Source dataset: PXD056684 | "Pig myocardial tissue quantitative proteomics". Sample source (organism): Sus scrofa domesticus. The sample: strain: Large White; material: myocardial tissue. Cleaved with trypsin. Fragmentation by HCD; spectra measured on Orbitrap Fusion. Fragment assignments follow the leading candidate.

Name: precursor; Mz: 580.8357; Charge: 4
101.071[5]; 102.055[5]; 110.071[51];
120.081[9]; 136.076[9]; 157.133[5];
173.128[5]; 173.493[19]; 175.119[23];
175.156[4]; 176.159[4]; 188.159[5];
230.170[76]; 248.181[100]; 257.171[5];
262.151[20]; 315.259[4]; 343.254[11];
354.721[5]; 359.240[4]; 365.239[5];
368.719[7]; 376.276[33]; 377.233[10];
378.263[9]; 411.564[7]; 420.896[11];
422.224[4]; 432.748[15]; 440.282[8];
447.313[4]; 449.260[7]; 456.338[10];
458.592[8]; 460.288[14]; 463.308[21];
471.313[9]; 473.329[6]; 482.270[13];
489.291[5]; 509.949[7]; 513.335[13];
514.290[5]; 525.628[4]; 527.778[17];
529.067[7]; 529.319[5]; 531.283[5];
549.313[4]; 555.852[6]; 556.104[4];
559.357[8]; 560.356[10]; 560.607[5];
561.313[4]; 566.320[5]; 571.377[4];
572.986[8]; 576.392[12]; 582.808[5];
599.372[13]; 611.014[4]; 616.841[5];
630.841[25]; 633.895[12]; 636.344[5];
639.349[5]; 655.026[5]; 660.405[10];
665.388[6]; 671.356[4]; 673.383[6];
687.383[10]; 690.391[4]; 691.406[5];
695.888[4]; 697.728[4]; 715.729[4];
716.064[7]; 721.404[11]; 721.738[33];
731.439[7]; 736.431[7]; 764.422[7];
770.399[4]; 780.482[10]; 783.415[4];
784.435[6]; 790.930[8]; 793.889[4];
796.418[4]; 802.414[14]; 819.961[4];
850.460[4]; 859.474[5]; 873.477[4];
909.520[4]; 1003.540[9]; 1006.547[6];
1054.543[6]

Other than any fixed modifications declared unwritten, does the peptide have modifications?
Yes, the peptide is modified: a TMT 6/10/11-plex tag on the N-terminus, a TMT 6/10/11-plex tag on K9 and a TMT 6/10/11-plex tag on K15.

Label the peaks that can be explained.
230.170: tag ion, 376.276: y1, 463.308: y2, 527.778: b8^2+, 633.895: y7^2+, 576.392: y3, 780.482: y5, 377.233: b5^2+, 120.081: imm. F, 790.930: b11-NH3^2+, 440.282: b2-NH3, 368.719: b5-NH3^2+, 736.431: b5-NH3, 665.388: b4-NH3, 1054.543: b8, 784.435: y10^2+, 514.290: b10^3+, 691.406: y8^2+, 102.055: imm. E, 101.071: imm. Q, 819.961: y11^2+, 909.520: y6

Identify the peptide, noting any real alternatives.
[+229.1629]-ARPQAGEDK[+229.1629]EGFLSK[+229.1629]
Chance of being right: 99%
Close rivals: nothing close

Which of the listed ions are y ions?
y1, y2, y3, y5, y6, y7, y8, y10 and y11.

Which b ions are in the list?
b5, b8 and b10.